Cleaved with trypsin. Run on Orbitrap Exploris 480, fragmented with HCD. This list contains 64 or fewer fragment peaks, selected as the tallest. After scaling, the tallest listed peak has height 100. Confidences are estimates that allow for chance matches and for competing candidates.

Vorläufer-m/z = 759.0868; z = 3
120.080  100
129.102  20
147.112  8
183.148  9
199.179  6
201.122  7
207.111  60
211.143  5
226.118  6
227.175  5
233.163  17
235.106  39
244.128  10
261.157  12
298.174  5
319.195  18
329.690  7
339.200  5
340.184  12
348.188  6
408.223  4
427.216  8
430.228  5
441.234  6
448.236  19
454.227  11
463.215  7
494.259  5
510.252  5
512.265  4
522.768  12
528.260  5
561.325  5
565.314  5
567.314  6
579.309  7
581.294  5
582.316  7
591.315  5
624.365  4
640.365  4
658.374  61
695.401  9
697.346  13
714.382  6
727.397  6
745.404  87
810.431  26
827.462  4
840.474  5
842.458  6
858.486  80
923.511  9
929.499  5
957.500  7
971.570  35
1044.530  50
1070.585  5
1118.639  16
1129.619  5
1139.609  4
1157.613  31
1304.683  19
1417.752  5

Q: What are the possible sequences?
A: SFIDKPGIADLFILSPIETAK, 99%

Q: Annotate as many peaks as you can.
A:
| m/z | ion |
|---|---|
| 120.080 | F immonium |
| 129.102 | y1-H2O |
| 147.112 | y1 |
| 183.148 | PI-CO internal |
| 199.179 | IL-CO internal |
| 201.122 | y2-NH3 |
| 207.111 | a2 |
| 211.143 | PI internal |
| 227.175 | IL internal |
| 233.163 | FI-CO internal |
| 235.106 | b2 |
| 244.128 | DK internal |
| 261.157 | FI internal |
| 298.174 | LSP internal |
| 319.195 | y3 |
| 329.690 | y6++ |
| 339.200 | PGIA internal |
| 340.184 | PIE internal |
| 348.188 | b3 |
| 427.216 | SPIE internal |
| 430.228 | y4-H2O |
| 441.234 | PIET internal |
| 448.236 | y4 |
| 454.227 | PGIAD internal |
| 463.215 | b4 |
| 512.265 | PIETA internal |
| 522.768 | b10++ |
| 561.325 | y5 |
| 567.314 | PGIADL internal |
| 579.309 | b11++ |
| 591.315 | b5 |
| 640.365 | y6-H2O |
| 658.374 | y6 |
| 727.397 | y7-H2O |
| 745.404 | y7 |
| 840.474 | y8-H2O |
| 858.486 | y8 |
| 929.499 | b9 |
| 971.570 | y9 |
| 1044.530 | b10 |
| 1118.639 | y10 |
| 1129.619 | a11 |
| 1139.609 | b11-H2O |
| 1157.613 | b11 |
| 1304.683 | b12 |
| 1417.752 | b13 |

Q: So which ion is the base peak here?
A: What appears at m/z 120.080 is F immonium, namely the immonium ion of phenylalanine.

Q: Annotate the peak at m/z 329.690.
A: The identity of the m/z 329.690 peak is y6++: the last 6 residues (PIETAK), charge 2+.

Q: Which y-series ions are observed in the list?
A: y1, y3, y4, y5, y6, y7, y8, y9 and y10.